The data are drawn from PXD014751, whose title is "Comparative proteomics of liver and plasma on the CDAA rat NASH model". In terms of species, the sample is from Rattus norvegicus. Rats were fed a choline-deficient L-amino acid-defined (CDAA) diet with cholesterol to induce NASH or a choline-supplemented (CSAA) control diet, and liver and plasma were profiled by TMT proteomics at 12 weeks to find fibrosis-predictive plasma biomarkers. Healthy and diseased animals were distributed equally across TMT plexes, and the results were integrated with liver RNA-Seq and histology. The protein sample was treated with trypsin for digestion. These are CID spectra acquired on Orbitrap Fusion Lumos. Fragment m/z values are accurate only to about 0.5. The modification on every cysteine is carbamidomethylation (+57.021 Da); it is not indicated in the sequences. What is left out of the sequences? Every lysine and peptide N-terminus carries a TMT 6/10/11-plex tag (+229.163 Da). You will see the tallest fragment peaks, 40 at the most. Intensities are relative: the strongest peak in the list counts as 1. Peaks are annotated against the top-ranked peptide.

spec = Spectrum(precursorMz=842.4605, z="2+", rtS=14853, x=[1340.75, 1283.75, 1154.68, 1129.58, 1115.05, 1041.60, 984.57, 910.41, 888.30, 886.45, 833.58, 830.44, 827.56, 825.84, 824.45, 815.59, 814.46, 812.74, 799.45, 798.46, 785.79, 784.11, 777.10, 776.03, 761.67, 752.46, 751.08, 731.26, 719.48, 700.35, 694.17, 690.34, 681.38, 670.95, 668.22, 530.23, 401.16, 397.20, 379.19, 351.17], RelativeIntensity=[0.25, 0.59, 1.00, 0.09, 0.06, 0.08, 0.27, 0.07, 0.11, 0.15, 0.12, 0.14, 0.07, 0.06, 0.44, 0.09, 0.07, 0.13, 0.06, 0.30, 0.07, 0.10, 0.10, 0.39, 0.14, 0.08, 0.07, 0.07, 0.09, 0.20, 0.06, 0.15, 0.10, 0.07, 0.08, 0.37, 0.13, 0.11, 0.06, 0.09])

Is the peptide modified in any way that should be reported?
None to report.

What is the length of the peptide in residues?
Length: 13 residues.

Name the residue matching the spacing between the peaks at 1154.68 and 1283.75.
The peaks are 129.07 apart, matching glutamate (E) with residue mass 129.04.

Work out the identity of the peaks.
mz,ion
401.16,y4
530.23,y5 +E
700.35,y7 +GI
886.45,y8 +W
798.46,b5
984.57,b6 +W
1041.60,b7 +G
1154.68,b8 +I
1283.75,b9 +E
1340.75,b10 +G
681.38,b4-18
833.58,prec-18^2
799.45,b5 iso1

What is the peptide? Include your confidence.
LIQDVWGIEGPID
How sure: 0.99
Other candidates: nothing close

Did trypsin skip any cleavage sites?
Count: 0.

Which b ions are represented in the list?
b5, b6, b7, b8, b9 and b10.

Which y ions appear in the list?
y4, y5, y7 and y8.